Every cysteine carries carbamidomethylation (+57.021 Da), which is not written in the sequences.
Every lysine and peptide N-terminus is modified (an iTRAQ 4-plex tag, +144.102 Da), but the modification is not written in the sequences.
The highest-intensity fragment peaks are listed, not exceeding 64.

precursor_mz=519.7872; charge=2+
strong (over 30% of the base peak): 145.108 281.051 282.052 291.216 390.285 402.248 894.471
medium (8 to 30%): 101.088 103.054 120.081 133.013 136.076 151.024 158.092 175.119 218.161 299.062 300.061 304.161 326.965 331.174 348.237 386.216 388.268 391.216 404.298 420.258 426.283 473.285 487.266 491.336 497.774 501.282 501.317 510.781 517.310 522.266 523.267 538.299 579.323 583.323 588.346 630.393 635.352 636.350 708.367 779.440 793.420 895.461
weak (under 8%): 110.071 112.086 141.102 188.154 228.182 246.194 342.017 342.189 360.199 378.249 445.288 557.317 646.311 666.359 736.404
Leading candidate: TGTLAFER (0.99)
PTMs: only the fixed ones | Mass error: -2.8 ppm | Share of listed intensity explained: 25% | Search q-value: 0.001 | From protein: Arachidonate 5-lipoxygenase-activating protein (ALOX5AP, P20292) | Neutral mass: 1037.560 Da | Order not fixed by the main ion series: none
Annotated peaks:
- y1, 175.119
- y2, 304.161
- y4, 522.266
- y5, 635.352
- y6, 736.404
- y7, 793.420
- b4, 517.310
- b5, 588.346
- y1-NH3, 158.092
- b3-H2O, 386.216
- a1, 218.161
- precursor-H2O 2+, 510.781
- imm(R-NH3), 112.086
- imm(F), 120.081
- cleaved tag, 145.108

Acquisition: The sample was prepared from Homo sapiens. Pooled tissue disrupted in liquid nitrogen, lysed in 0.5% SDS/100 mM TEAB, BCA assay; serum pooled and depleted with MARS-14 column; iTRAQ labelling; LC-MS/MS on LTQ Orbitrap. The sample: material: brain vessel tissue; groups in itraq mix: control and three intracranial aneurysm subgroups (pooled). The digesting enzyme was trypsin. Setup: LTQ Orbitrap, HCD.